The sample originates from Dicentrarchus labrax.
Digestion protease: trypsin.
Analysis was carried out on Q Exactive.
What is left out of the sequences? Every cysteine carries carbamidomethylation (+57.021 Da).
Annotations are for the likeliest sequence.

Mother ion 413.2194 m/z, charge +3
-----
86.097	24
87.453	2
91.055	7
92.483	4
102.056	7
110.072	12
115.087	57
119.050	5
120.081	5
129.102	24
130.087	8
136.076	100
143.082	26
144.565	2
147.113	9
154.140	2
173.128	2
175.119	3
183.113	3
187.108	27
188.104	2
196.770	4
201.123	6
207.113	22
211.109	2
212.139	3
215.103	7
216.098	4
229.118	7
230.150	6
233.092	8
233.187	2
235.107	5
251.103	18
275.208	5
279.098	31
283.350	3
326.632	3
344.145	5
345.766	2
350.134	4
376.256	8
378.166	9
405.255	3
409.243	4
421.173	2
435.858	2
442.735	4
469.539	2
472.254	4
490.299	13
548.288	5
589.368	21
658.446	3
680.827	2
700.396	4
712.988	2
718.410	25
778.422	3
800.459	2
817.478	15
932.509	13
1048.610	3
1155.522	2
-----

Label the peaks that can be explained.
mz,ion
147.113,y1+
275.208,y2+
376.256,y3+
490.299,y4+
589.368,y5+
718.410,y6+
817.478,y7+
409.243,y7++
932.509,y8+
548.288,y9++
143.082,b2+
421.173,b4+
129.102,y1-H2O+
130.087,y1-NH3+
700.396,y6-H2O+
800.459,y7-NH3+
115.087,a2+
187.108,internal DV-CO
188.104,internal NT-CO
201.123,internal VE-CO
207.113,internal AY-CO
211.109,internal VE-H2O
212.139,internal TK-H2O
215.103,internal DV
216.098,internal NT
229.118,internal VE
230.150,internal TK
235.107,internal AY
251.103,internal YD-CO
279.098,internal YD
344.145,internal DVE
350.134,internal AYD
378.166,internal YDV
102.056,Imm-E
136.076,Imm-Y

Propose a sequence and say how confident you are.
AAYDVEVNTKK
Probability: 99%
Other contenders: none in contention

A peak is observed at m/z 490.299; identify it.
The peak at m/z 490.299 is y4+: the last 4 residues (NTKK), charge 1+.

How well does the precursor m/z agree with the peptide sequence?
The theoretical value, m/z 413.2189, yields a relative error of +1.1 ppm.